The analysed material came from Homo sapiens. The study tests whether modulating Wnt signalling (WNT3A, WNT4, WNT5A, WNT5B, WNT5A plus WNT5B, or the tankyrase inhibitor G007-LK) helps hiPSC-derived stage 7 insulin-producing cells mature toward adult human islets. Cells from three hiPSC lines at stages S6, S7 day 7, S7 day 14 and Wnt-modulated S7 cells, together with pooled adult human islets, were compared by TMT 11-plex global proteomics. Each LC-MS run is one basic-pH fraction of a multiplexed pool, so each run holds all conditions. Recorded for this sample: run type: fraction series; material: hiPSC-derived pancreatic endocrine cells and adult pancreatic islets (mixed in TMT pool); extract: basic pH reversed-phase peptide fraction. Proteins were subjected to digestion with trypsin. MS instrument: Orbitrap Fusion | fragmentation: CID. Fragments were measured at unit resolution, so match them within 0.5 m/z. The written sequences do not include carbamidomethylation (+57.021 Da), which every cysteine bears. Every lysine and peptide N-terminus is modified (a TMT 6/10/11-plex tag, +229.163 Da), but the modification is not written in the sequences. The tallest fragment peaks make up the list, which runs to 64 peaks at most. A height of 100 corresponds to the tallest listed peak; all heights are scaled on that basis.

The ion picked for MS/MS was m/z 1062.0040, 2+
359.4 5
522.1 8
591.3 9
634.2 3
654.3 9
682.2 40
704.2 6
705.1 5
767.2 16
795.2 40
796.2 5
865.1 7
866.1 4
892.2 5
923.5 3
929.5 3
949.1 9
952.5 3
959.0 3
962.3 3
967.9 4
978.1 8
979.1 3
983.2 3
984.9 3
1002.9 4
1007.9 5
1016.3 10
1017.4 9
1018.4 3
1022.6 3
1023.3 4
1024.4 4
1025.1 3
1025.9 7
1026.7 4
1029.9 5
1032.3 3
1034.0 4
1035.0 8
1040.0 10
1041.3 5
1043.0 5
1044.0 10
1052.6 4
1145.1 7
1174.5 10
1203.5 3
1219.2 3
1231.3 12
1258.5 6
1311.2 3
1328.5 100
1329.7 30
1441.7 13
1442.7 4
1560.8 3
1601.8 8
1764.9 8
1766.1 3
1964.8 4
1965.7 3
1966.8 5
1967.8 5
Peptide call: EYCLPGPVLCAACGGGGR (0.99)
PTMs: only the fixed ones; Elemental formula: C86[13C]4H144N25[15N]O27S3; Intensity explained: 65%; Bonds covered: 10 of 17; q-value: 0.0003; Residues the ladder does not order: P7-V8, C10-A11, C13-R18
Assignments: 1328.5 y14 | 682.2 b3 | 795.2 b4 | 1329.7 y14 isotope | 767.2 a4 | 1441.7 y15 | 1231.3 y13 | 1174.5 y12 | 654.3 a3 | 949.1 b6 | 1601.8 y16 | 1764.9 y17 | 522.1 b2 | 978.1 y10 | 865.1 y9 | 1258.5 b9 | 892.2 b5 | 796.2 b4 isotope | 1442.7 y15 isotope | 866.1 y9 isotope | 1560.8 b12 | 1766.1 y17 isotope | 979.1 y10 isotope | 634.2 y7